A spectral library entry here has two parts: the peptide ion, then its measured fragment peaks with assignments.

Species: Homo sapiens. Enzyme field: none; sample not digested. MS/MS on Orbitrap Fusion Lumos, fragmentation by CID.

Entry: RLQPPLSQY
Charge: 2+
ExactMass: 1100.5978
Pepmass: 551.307
Mz: [151.055,151.069,151.078,151.087,151.094,178.250,178.259,182.081,203.139,216.098,221.085,222.086,239.095,240.095,292.129,293.114,295.103,296.104,310.140,369.122,370.123,371.120,380.146,396.741,397.171,398.251,416.228,436.660,437.937,443.106,444.142,445.141,448.659,450.656,451.764,454.176,458.208,460.770,472.178,477.171,486.175,492.894,505.203,510.904,519.726,523.287,528.720,528.916,529.715,533.743,533.794,534.199,534.293,660.339,686.352,687.337,704.363,705.443,785.420,792.478,833.410,900.307,920.536,971.342]
I: [2,7,19,3,2,8,98,4,16,5,8,4,4,2,5,2,4,4,4,5,6,6,5,2,13,100,9,9,2,5,4,4,6,11,11,6,5,16,6,4,36,11,2,28,2,5,4,4,4,4,2,5,2,8,2,7,86,32,4,9,2,64,17,14]
assignment: [null,null,null,null,null,null,null,"y1",null,null,null,null,null,null,"y2-H2O","y2-NH3",null,null,"y2",null,null,null,"y3-NH3","b7 2+","y3","b3",null,null,null,null,null,null,null,null,"b8-H2O 2+",null,null,"b8 2+",null,null,null,null,null,null,null,"internal PPLSQ",null,null,null,null,null,null,null,null,"y6-H2O","y6-NH3","y6","b6",null,"b7",null,null,"b8",null]
P(correct): 99%

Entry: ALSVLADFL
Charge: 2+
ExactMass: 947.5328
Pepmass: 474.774
Mz: [149.060,151.074,151.081,157.134,178.255,178.265,235.108,263.103,272.161,279.171,282.182,311.238,315.644,319.243,324.648,326.172,333.148,334.140,335.178,337.253,353.219,371.230,376.188,377.286,394.198,394.311,395.295,401.220,409.229,412.322,413.306,424.257,428.318,429.214,429.320,430.333,438.306,439.234,439.270,439.369,446.328,447.225,456.275,456.318,456.765,457.156,457.212,457.270,457.380,484.315,502.142,504.137,537.342,555.352,560.310,578.321,613.387,652.371,666.302,670.379,677.385,764.422,799.438,817.449]
I: [3,4,3,2,23,2,8,16,1,18,2,2,2,3,2,7,2,7,2,2,22,7,7,3,67,9,3,2,2,40,4,3,3,3,5,47,2,4,2,7,12,22,2,3,5,5,2,7,50,20,5,2,16,100,2,18,2,2,2,15,2,4,9,17]
assignment: [null,null,null,"a2",null,null,"internal DF-CO","internal DF","b3","y2",null,null,null,null,null,null,null,"internal ADF",null,null,"b4-H2O","b4","y3-H2O",null,"y3",null,null,null,null,null,null,null,null,null,null,null,null,null,null,null,null,"y4-H2O",null,"a5",null,null,null,null,null,"b5",null,null,"b6-H2O","b6","y5-H2O","y5",null,"b7-H2O",null,"b7","y6","y7","b8-H2O","b8"]
P(correct): 99%

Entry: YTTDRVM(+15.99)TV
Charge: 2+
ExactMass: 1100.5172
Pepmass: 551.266
Mz: [150.427,151.083,151.706,164.476,178.255,178.264,192.101,219.133,221.084,237.123,258.768,265.118,295.102,348.157,366.167,370.122,444.141,483.720,493.234,507.264,518.694,520.779,524.250,528.267,528.316,531.700,533.252,533.711,533.854,534.186,541.837,542.252,637.290,664.251,673.341,703.837,728.106,736.363,819.406,837.411,883.393]
I: [5,39,5,5,31,13,6,11,7,8,5,12,9,22,7,6,8,34,7,8,29,7,27,8,7,12,100,7,11,22,10,8,8,7,6,10,7,27,10,44,35]
assignment: [null,null,null,null,null,null,null,"y2",null,"a2",null,"b2",null,"b3-H2O","b3",null,null,"b8-H2O 2+",null,null,null,null,null,null,null,null,null,null,null,null,null,"precursor-H2O 2+","b5",null,null,null,null,"b6","y7-H2O","y7","b7"]
P(correct): 99%

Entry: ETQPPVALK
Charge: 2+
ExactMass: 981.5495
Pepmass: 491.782
Mz: [151.075,178.245,178.252,178.262,178.269,186.124,202.087,204.134,215.139,260.197,263.103,265.119,270.193,275.171,278.024,293.114,297.119,323.135,324.217,331.234,341.146,345.225,367.731,375.224,376.737,384.236,388.256,392.181,402.983,413.211,424.731,436.005,438.198,449.222,465.260,471.305,473.233,473.269,474.142,474.234,527.356,568.347,590.315,594.373,598.394,606.402,614.336,624.409,634.322,637.344,679.467,689.384,702.345,703.338,707.458,712.436,720.356,752.468,768.426,778.495,818.444,835.519,848.450,854.524]
I: [12,6,58,100,5,2,4,5,2,1,4,13,2,6,6,25,20,27,6,24,33,2,2,2,2,1,2,5,4,5,1,2,5,1,2,2,2,13,2,3,8,2,11,2,2,2,1,80,21,1,2,35,1,2,14,2,15,4,7,9,7,4,2,2]
assignment: [null,null,null,null,null,null,null,null,null,"y2",null,null,null,null,null,null,null,null,null,"y3","b3-H2O",null,null,null,"y7 2+",null,null,null,null,null,null,null,"b4-H2O",null,null,null,null,null,null,null,"y5",null,null,null,null,null,null,"y6","b6-H2O",null,null,null,null,null,null,null,null,"y7",null,null,"b8-H2O",null,null,null]
P(correct): 99%